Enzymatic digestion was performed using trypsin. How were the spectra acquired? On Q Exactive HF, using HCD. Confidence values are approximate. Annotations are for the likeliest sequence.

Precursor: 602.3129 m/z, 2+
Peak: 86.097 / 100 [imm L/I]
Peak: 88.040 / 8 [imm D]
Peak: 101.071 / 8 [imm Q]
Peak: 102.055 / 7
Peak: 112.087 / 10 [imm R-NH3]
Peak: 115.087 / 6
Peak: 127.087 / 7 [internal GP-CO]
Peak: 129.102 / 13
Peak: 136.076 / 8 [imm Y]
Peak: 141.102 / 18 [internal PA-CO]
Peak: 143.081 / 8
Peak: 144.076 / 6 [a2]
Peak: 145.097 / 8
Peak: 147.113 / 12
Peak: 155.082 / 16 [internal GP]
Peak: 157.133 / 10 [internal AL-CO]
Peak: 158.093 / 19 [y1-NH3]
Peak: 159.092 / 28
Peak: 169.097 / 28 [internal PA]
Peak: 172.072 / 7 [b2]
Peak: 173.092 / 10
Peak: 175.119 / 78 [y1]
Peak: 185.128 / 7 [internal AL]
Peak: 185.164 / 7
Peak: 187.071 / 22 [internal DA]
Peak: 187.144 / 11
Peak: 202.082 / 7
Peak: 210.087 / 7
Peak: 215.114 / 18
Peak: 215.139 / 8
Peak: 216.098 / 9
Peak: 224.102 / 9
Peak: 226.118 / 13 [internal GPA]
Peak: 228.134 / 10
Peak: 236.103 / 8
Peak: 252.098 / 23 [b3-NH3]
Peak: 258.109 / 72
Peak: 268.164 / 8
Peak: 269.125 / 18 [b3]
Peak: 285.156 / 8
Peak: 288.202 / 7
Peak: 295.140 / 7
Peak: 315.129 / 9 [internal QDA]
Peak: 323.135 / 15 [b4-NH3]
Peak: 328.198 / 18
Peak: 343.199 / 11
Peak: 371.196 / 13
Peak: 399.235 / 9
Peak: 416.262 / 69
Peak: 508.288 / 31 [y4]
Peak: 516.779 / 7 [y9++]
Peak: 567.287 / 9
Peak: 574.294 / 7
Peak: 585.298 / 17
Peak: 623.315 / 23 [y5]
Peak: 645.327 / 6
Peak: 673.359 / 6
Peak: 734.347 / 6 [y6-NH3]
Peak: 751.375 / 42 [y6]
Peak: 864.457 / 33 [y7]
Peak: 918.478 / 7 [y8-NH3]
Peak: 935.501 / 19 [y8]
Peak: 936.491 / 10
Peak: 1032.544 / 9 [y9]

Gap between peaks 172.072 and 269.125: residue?
With a residue mass of 97.053, proline (P) matches the gap of 97.053.

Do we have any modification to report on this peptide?
No modifications to list.

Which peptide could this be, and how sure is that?
NGPALQDAYVR
Posterior probability: 0.99

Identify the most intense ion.
The annotation at m/z 86.097 is imm L/I, which stands for the immonium ion of leucine or isoleucine.